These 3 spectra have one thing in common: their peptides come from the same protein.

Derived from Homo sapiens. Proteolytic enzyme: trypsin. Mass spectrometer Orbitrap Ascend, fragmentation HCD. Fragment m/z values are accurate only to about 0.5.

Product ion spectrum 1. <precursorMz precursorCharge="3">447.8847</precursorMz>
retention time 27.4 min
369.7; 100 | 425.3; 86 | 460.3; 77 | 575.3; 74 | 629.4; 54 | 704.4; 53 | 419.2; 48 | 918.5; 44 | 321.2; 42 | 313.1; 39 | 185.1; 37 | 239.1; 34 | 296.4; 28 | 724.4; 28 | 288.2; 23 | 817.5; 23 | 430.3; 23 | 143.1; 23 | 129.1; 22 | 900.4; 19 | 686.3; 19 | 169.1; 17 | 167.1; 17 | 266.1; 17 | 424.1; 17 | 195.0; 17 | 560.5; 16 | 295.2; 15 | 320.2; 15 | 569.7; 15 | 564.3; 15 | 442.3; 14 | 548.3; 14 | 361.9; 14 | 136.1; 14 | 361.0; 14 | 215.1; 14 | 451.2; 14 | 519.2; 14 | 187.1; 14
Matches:
1) GQTHTLEDFQR(+10.01) | 0.99
Annotation:
185.1: y_1
313.1: y_2
460.3: y_3
575.3: y_4
288.2: y_4 2+
704.4: y_5
817.5: y_6
918.5: y_7
424.1: b_4
167.1: y_1-H2O
295.2: y_2-H2O
686.3: y_5-H2O
900.4: y_7-H2O
519.2: y_8-H2O 2+
169.1: b_2-NH3

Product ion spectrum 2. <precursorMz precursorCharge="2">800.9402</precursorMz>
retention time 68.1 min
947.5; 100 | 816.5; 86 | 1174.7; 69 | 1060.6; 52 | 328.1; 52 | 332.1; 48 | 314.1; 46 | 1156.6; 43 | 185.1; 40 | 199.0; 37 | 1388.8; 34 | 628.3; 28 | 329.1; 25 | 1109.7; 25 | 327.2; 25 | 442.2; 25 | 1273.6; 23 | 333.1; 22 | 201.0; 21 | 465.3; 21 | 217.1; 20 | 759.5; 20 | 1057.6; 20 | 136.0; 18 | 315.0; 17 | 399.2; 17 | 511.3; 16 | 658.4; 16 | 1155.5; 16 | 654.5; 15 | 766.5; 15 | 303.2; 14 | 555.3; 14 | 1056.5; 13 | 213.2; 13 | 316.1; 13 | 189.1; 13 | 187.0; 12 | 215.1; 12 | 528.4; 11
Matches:
1) VLDVNLMGTFNVIR(+10.01) | 0.99
Annotation:
185.1: y_1
511.3: y_4
658.4: y_5
759.5: y_6
816.5: y_7
947.5: y_8
1060.6: y_9
1174.7: y_10
1273.6: y_11
1388.8: y_12
213.2: b_2
328.1: b_3
654.5: b_6
465.3: y_8-H2O 2+
628.3: y_11-H2O 2+
399.2: a_4

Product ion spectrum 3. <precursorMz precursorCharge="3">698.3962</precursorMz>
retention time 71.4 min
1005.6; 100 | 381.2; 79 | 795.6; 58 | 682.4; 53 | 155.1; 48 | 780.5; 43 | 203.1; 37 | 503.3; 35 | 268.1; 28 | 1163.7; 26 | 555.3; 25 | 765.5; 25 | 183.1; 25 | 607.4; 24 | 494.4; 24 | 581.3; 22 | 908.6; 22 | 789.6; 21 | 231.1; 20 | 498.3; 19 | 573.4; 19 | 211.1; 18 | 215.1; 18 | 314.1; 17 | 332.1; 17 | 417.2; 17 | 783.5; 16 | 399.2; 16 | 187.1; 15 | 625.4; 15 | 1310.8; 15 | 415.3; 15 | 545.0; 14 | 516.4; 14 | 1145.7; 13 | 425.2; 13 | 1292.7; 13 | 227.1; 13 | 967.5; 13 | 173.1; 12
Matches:
1) VMTIAPGLFGTPLLTSLPEK(+8.01) | 0.99
Annotation:
155.1: y_1
381.2: y_3
494.4: y_4
581.3: y_5
682.4: y_6
795.6: y_7
908.6: y_8
1005.6: y_9
503.3: y_9 2+
1163.7: y_11
1310.8: y_12
789.6: y_15 2+
231.1: b_2
332.1: b_3
516.4: b_5
783.5: b_8
1145.7: y_11-H2O
573.4: y_11-H2O 2+
1292.7: y_12-H2O
780.5: y_15-H2O 2+
314.1: b_3-H2O
498.3: b_5-H2O
765.5: b_8-H2O
203.1: a_2
545.0: b_11 2+ or y_10-H2O 2+

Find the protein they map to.
3-hydroxyacyl-CoA dehydrogenase type-2 (HSD17B10, Q99714).

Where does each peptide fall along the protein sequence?
GQTHTLEDFQR (106-116), VLDVNLMGTFNVIR (117-130), VMTIAPGLFGTPLLTSLPEK (193-212).

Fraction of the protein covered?
17% of the sequence (45 out of 261 residues).